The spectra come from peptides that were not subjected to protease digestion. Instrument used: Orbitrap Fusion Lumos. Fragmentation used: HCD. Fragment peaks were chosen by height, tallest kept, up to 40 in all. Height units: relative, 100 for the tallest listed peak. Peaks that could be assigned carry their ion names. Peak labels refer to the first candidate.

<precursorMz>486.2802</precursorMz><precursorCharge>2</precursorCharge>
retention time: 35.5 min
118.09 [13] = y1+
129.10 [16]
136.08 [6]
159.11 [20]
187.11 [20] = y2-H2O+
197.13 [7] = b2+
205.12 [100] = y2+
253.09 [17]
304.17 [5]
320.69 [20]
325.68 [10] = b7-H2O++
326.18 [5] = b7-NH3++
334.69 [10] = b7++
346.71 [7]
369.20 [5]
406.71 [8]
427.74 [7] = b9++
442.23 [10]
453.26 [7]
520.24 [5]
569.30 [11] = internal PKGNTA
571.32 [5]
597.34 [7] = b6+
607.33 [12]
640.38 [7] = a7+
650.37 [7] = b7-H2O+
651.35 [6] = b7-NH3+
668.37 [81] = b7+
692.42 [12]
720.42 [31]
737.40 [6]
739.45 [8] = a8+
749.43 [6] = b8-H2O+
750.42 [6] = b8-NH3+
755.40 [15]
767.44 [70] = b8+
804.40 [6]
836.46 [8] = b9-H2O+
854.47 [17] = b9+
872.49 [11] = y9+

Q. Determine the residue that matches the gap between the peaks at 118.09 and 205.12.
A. Observed 87.03, residue mass 87.03, matched to serine (S).

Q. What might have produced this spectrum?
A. VPKGNTAVSV - almost certain, 99%

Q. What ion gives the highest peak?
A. The peak at m/z 205.12 is y2+: the last 2 residues (SV), charge 1+.

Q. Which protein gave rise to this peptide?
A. Secretory carrier-associated membrane protein 3 (SCAMP3, O14828), residues 268 to 277.

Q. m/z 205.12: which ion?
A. The ion at m/z 205.12 is y2+, corresponding to the last 2 residues (SV), charge 1+.